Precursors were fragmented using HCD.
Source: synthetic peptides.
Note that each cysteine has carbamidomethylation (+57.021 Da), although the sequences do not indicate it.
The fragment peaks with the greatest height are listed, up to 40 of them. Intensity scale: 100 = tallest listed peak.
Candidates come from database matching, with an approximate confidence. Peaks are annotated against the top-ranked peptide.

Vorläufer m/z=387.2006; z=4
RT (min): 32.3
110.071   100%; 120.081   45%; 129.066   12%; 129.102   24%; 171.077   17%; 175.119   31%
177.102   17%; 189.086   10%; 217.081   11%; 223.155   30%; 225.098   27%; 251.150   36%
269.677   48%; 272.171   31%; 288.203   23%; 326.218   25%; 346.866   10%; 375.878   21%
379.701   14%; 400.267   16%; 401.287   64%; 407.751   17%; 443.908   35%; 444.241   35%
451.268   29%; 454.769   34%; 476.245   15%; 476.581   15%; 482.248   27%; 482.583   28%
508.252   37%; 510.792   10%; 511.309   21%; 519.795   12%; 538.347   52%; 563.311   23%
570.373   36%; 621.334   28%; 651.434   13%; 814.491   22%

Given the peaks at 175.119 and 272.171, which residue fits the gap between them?
The spacing of 97.052 matches proline (P), whose residue mass is 97.053.

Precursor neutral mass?
Evaluating 4 × (m/z − 1.00728) gives 1544.773 Da.

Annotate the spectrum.
y1 175.119, y2 272.171, y3 400.267, y5 570.373, y7 814.491, y7++ 407.751, y8++ 451.268, y9++ 519.795, y9+++ 346.866, y10++ 563.311, y10+++ 375.878, y12+++ 443.908, y13+++ 482.248, b2 217.081, y9-H2O++ 510.792, a2 189.086, SH internal 225.098, Imm-H 110.071, Imm-F 120.081, y12+++ 13C 444.241, y13+++ 13C 482.583

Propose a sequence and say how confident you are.
TDGFSHSPFGLKPR
Certainty: high

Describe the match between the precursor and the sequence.
Calculation gives m/z 387.2007, hence an error of -0.2 ppm.

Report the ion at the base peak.
The annotation at m/z 110.071 is Imm-H, which stands for the immonium ion of histidine.

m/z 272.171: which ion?
The signal at m/z 272.171 is annotated y2: the last 2 residues (PR), charge 1+.

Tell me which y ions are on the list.
y1, y2, y3, y5, y7, y8, y9, y10, y12 and y13.